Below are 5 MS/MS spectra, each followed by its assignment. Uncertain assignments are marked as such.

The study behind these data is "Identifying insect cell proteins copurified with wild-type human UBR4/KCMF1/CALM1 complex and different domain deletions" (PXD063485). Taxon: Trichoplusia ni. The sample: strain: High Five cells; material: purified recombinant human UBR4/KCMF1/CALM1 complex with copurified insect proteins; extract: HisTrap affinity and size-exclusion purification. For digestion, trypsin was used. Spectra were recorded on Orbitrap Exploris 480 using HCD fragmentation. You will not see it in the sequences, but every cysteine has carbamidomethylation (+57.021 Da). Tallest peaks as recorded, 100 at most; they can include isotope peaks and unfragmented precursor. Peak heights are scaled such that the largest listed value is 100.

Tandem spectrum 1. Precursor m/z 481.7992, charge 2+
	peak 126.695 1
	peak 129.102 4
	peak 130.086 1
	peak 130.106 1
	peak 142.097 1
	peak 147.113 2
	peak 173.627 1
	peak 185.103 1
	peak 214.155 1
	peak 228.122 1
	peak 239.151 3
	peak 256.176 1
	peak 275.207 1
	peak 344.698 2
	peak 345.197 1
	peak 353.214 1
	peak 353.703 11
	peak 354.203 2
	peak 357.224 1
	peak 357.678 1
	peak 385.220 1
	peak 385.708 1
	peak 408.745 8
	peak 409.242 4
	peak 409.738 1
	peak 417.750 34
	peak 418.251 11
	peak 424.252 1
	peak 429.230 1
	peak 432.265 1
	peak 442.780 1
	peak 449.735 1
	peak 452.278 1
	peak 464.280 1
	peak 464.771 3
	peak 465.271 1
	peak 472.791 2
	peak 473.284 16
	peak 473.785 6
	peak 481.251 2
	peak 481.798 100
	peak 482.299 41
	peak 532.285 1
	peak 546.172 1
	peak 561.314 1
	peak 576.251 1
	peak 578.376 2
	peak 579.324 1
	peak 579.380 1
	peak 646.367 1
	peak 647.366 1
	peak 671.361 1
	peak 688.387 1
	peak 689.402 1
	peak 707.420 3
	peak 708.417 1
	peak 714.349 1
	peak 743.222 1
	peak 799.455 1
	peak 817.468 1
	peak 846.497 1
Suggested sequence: VREFRKK
Posterior probability: 95%
Alternatives: -
Explained intensity: 71% | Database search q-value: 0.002 | Taxon: Trichoplusia ni | Neutral mass: 961.584 Da
Fragment annotation:
mz,ion
147.113,y1
275.207,y2
578.376,y4
707.420,y5
432.265,y6++
256.176,b2
385.220,b3
532.285,b4
688.387,b5
344.698,b5++
408.745,b6++
129.102,y1-H2O
130.086,y1-NH3
689.402,y5-H2O
846.497,y6-NH3
239.151,b2-NH3
671.361,b5-NH3
799.455,b6-NH3
357.224,a3
472.791,p-H2O++
473.284,p-NH3++
481.798,p++
561.314,EFRK internal
130.106,y1-H2O 13C
345.197,b5++ 13C
473.785,p-NH3++ 13C
482.299,p++ 13C
579.380,y4 13C
708.417,y5 13C

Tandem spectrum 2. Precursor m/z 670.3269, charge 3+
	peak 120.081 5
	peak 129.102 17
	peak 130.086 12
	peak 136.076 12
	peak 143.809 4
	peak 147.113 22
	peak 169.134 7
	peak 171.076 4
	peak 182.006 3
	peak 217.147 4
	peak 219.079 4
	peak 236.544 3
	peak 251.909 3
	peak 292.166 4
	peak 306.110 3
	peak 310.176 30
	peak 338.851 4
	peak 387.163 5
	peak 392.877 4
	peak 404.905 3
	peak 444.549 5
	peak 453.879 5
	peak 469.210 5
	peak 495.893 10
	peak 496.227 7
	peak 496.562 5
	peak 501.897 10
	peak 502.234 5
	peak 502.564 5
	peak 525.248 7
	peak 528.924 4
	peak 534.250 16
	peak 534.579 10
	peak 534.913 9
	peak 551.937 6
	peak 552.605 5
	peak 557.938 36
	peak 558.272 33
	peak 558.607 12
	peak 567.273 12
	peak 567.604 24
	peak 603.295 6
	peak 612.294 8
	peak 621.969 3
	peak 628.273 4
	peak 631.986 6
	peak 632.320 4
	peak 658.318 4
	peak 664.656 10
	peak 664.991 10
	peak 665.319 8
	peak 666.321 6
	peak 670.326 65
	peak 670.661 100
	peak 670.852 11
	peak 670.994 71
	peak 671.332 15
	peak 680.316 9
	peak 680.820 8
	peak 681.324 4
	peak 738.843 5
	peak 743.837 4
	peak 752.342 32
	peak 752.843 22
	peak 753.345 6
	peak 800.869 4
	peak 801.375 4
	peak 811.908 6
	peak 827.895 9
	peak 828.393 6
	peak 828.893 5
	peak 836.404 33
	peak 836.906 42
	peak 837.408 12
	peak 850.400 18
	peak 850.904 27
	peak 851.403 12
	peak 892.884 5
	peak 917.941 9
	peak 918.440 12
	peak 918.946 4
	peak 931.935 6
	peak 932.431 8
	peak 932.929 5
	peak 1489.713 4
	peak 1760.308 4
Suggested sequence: DRDTCRTLFGHSGPVYK
Posterior probability: 90%
Alternatives: -
Explained intensity: 55% | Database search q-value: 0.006 | Taxon: Trichoplusia ni | Neutral mass: 2007.959 Da
Fragment annotation:
mz,ion
147.113,y1
310.176,y2
811.908,y14++
631.986,y16+++
387.163,b3
680.316,b11++
752.342,b13++
800.869,b14++
850.400,b15++
931.935,b16++
129.102,y1-H2O
130.086,y1-NH3
292.166,y2-H2O
743.837,b13-NH3++
664.656,p-NH3+++
670.326,p+++
120.081,Imm-F
136.076,Imm-Y
632.320,y16+++ 13C
664.991,p-NH3+++ 13C
665.319,p-NH3+++ 13C2
670.661,p+++ 13C
670.994,p+++ 13C2
671.332,p+++ 13C3
680.820,b11++ 13C
681.324,b11++ 13C2
752.843,b13++ 13C
753.345,b13++ 13C2
801.375,b14++ 13C
850.904,b15++ 13C
851.403,b15++ 13C2
932.431,b16++ 13C
932.929,b16++ 13C2

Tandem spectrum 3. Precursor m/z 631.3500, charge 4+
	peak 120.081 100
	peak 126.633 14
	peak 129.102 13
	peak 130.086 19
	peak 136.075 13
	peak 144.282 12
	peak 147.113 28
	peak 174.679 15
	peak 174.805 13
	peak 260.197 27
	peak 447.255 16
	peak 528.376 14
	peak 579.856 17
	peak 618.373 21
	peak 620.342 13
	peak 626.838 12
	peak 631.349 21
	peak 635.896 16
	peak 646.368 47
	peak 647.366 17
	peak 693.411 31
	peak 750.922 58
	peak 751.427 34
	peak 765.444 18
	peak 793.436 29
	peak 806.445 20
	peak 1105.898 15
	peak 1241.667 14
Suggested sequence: GRAITFFTQDDIGNLRSIASVIK
Posterior probability: 90%
Alternatives: -
Explained intensity: 75% | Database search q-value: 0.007 | Taxon: Trichoplusia ni | Neutral mass: 2521.371 Da
Fragment annotation:
mz,ion
147.113,y1
260.197,y2
635.896,y12++
693.411,y13++
750.922,y14++
646.368,b6
793.436,b7
129.102,y1-H2O
130.086,y1-NH3
806.445,y15-NH3++
618.373,a6
765.444,a7
631.349,p++++
120.081,Imm-F
647.366,b6 13C
751.427,y14++ 13C

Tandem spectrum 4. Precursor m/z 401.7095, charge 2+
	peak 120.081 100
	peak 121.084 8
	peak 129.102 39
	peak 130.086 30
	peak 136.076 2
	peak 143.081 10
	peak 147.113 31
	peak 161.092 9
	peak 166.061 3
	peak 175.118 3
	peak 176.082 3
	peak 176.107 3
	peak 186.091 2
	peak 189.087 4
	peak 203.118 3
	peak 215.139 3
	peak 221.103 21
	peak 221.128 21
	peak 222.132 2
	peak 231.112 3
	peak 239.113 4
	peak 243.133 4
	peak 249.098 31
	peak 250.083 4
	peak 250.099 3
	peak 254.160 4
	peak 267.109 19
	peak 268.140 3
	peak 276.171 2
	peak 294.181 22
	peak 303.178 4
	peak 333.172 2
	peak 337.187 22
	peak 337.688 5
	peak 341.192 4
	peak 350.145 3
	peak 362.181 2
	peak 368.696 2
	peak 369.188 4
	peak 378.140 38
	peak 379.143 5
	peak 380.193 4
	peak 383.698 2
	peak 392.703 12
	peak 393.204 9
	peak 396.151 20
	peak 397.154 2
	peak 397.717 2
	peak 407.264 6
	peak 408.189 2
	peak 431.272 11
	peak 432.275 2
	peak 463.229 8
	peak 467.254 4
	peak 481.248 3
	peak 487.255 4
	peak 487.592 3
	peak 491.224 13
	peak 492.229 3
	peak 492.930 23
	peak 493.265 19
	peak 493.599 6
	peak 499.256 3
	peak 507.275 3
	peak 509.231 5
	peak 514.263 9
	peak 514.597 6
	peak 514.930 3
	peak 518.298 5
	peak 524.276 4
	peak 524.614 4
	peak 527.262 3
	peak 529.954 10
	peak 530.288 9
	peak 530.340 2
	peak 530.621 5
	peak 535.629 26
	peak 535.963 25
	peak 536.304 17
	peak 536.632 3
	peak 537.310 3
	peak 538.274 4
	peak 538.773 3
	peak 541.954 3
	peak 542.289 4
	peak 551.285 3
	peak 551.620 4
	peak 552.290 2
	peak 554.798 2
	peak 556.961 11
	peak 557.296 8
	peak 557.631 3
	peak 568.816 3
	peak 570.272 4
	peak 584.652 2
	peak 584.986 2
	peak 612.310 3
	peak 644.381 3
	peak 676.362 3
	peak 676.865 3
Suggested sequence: no peptide assigned
Neutral mass: 801.404 Da

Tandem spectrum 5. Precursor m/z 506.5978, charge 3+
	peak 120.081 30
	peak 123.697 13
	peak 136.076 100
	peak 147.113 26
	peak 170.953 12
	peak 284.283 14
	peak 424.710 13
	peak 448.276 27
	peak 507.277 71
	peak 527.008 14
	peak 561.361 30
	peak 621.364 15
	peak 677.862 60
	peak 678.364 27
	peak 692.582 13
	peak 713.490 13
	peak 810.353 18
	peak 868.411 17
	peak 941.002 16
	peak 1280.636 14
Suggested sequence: YSSRMNAFITSIK
Posterior probability: 90%
Alternatives: -
Explained intensity: 58% | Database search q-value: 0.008 | Taxon: Trichoplusia ni | Neutral mass: 1516.772 Da
Fragment annotation:
mz,ion
147.113,y1
448.276,y4
561.361,y5
677.862,y12++
810.353,b7
120.081,Imm-F
136.076,Imm-Y
678.364,y12++ 13C